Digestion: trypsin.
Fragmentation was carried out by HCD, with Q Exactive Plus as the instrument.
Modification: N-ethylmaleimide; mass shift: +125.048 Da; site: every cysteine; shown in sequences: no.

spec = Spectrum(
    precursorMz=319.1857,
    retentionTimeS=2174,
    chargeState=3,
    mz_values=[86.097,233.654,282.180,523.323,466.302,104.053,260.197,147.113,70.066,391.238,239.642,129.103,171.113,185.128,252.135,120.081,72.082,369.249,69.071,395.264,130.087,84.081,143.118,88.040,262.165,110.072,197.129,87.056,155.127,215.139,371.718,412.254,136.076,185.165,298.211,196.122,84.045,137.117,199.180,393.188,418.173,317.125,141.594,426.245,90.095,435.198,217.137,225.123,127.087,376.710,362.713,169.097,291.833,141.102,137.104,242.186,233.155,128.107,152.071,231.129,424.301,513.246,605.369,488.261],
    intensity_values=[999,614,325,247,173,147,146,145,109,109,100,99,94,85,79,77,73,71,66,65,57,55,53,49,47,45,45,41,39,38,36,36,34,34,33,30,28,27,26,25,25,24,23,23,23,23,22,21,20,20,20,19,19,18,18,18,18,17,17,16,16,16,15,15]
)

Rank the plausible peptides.
NVHTIMLK, probability 95%

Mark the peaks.
72.082 imm(V), 84.081 imm(K-NH3), 86.097 imm(L/I), 87.056 a_1, 104.053 imm(M), 110.072 imm(H), 129.103 y_1-H2O, 130.087 y_1-NH3, 147.113 y_1, 196.122 y_3 2+, 242.186 y_2-H2O, 260.197 y_2, 362.713 y_6-H2O 2+, 371.718 y_6 2+, 391.238 y_3, 435.198 b_4-NH3, 605.369 y_5